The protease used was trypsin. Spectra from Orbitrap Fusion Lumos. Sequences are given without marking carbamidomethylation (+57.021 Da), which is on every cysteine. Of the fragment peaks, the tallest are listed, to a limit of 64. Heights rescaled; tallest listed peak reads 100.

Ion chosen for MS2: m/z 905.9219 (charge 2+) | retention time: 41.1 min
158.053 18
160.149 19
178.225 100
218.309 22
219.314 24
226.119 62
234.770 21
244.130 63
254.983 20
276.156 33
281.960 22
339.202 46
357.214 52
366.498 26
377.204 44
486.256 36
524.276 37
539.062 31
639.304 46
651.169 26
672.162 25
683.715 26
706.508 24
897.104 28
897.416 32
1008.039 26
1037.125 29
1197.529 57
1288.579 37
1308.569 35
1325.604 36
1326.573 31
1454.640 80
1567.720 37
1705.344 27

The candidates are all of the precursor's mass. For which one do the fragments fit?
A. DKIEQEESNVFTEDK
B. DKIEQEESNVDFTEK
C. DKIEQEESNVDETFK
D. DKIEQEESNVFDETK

DKIEQEESNVDFTEK, candidate B.

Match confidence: 0.99
Matched peaks: 1454.640: y12 | 244.130: b2 | 226.119: b2-H2O | 1197.529: y10 | 357.214: b3 | 339.202: b3-H2O | 639.304: y5 | 377.204: y3 | 524.276: y4 | 1567.720: y13 | 1325.604: y11 | 486.256: b4 | 1308.569: y11-NH3 | 276.156: y2 | 897.416: parent-NH3++